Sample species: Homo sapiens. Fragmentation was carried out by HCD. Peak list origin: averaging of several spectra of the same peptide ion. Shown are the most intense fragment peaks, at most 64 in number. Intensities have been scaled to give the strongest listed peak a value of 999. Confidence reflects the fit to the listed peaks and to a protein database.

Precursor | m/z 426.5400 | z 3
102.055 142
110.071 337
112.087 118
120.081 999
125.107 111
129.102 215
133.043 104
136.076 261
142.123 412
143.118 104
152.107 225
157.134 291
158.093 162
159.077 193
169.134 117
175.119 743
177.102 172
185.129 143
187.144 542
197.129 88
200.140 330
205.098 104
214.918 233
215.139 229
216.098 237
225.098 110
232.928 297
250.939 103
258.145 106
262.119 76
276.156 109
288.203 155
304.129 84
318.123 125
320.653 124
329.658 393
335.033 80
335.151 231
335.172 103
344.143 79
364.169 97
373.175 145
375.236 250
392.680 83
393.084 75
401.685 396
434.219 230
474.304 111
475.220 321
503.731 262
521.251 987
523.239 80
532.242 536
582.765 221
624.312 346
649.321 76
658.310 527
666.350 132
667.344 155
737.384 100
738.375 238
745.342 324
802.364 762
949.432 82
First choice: LTGGFGSHSVC[Carbamidomethyl]R (99%)
Modifications: carbamidomethylation on C11 | Intensity explained: 66% | Cleavages seen: 11 of 11 | Residues whose order the peaks leave open: none
Annotation:
- 175.119: y1
- 335.151: y2
- 434.219: y3
- 521.251: y4
- 658.310: y5
- 329.658: y5 2+
- 745.342: y6
- 373.175: y6 2+
- 802.364: y7
- 401.685: y7 2+
- 949.432: y8
- 475.220: y8 2+
- 503.731: y9 2+
- 532.242: y10 2+
- 582.765: y11 2+
- 215.139: b2
- 158.093: y1-NH3
- 318.123: y2-NH3
- 320.653: y5-H2O 2+
- 364.169: y6-H2O 2+
- 392.680: y7-H2O 2+
- 523.239: y10-H2O 2+
- 197.129: b2-H2O
- 187.144: a2
- 159.077: int TG
- 177.102: int GF-CO
- 205.098: int GF
- 216.098: int TGG
- 225.098: int SH
- 262.119: int GGF
- 110.071: immonium H
- 112.087: immonium R-NH3
- 120.081: immonium F
- 133.043: immonium C(cam)